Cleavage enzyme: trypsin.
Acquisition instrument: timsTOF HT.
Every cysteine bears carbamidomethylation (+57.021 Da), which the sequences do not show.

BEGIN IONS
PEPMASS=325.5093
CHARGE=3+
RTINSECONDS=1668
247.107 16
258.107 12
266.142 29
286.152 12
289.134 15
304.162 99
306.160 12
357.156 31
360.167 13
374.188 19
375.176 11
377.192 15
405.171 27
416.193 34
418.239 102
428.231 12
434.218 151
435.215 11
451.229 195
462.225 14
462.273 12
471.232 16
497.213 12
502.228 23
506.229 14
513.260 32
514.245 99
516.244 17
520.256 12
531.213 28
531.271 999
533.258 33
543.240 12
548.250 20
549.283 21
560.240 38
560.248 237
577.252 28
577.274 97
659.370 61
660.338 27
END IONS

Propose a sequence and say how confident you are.
SDLKPGAMR (prob. 99%)

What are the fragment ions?
  266.142 y5++
  289.134 y2-NH3
  306.160 y2
  360.167 y3-NH3
  377.192 y3
  434.218 y4
  514.245 y5-NH3
  531.271 y5
  659.370 y6

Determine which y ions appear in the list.
y2, y3, y4, y5 and y6.